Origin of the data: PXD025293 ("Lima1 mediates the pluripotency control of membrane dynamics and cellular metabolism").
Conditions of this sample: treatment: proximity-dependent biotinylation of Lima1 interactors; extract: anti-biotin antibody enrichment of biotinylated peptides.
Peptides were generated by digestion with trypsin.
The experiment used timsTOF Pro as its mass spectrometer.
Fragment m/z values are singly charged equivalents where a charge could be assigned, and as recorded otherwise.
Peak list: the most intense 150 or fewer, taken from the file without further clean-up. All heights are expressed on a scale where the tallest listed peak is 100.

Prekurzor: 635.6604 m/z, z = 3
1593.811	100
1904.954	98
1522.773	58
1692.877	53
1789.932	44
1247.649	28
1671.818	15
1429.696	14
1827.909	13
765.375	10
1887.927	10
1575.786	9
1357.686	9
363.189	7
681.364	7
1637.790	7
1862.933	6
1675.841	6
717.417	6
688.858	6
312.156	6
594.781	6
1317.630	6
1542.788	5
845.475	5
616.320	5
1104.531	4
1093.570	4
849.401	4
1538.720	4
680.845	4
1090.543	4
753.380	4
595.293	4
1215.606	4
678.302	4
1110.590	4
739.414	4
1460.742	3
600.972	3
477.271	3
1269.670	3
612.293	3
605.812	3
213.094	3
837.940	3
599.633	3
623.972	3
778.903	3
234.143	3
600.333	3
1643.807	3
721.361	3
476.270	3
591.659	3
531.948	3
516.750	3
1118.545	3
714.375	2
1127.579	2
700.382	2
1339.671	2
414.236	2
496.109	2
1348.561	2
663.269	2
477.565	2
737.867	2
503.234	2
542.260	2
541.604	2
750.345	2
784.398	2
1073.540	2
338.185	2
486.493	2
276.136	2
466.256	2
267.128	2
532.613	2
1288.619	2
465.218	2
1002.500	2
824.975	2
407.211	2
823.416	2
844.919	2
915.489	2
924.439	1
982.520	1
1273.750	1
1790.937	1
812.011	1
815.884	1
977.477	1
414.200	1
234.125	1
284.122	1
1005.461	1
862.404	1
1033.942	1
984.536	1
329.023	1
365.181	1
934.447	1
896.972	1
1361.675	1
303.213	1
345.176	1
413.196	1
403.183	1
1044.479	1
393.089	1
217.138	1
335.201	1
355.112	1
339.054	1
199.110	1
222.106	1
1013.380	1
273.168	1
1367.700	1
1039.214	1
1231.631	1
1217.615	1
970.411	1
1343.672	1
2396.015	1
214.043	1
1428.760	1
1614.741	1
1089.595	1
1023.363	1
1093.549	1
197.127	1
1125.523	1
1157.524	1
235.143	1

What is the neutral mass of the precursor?
1903.959 Da. Working: subtract the proton mass 1.00728 from the m/z, then multiply by 3.

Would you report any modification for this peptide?
None to report.

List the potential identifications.
* DPVAFQHQHQQLLESK (prob. 0.99)

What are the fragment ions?
234.143 → y2
363.189 → y3
476.270 → y4
717.417 → y6
845.475 → y7
982.520 → y8
1110.590 → y9
1247.649 → y10
1522.773 → y12
1593.811 → y13
1692.877 → y14
1789.932 → y15
312.156 → b3
594.781 → b10++
1429.696 → b12
1542.788 → b13
1671.818 → b14
345.176 → y3-H2O
700.382 → y6-NH3
414.236 → y7-H2O++
1093.570 → y9-NH3
1357.686 → y11-H2O
753.380 → y12-NH3++
1575.786 → y13-H2O
1675.841 → y14-NH3
837.940 → y14-H2O++
365.181 → b4-H2O
1904.954 → precursor
197.127 → PV internal
276.136 → FQ internal
403.183 → HQH internal
1790.937 → y15 isotope

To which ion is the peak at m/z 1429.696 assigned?
The peak at m/z 1429.696 is assigned to b12, which represents the first 12 residues (DPVAFQHQHQQL), charge 1+.